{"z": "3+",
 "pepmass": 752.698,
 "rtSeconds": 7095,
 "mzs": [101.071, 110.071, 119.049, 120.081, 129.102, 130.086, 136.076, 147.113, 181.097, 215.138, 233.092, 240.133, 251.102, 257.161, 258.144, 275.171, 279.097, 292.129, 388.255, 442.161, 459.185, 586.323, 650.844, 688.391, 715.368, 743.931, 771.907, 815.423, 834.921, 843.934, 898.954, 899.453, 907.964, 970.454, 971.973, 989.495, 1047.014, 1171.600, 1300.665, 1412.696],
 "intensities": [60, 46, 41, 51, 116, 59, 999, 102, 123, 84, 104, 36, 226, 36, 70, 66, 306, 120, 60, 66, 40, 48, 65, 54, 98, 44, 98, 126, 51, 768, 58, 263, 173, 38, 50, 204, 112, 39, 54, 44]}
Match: YDYQGSLEEQEERIQLQK [99%]
Molecular formula: C97H150N26O36 | Calculated mass: 2255.0706 Da | Intensity explained: 84% | Cleavages seen: 12 of 17 | Protein's organism: Homo sapiens | Precursor neutral mass: 2255.072 Da | Specificity: one end was not made by the enzyme | Order not shown by the fragments: Q10-Q15
Marked peaks:
ion	m/z
imm(Y)	136.076
y14++	843.934
b2	279.097
y15-NH3++	899.453
a2	251.102
y16++	989.495
y15++	907.964
y13++	815.423
int. YQ	292.129
y1-H2O	129.102
y17++	1047.014
y1	147.113
y11++	715.368
y12++	771.907
y2-NH3	258.144
b3	442.161
y2	275.171
y10++	650.844
y3	388.255
imm(Q)	101.071
y1-NH3	130.086
y15-H2O++	898.954
y9++	586.323
y11-NH3	1412.696
y2-H2O	257.161

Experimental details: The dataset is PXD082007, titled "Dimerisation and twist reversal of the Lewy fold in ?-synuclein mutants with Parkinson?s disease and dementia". Sample: Homo sapiens. Sample conditions: material: brain; extract: sarkosyl-insoluble fraction; method: label-free LC-MS/MS, Q Exactive Plus. Protease for the digest: trypsin. Fragmentation type: HCD.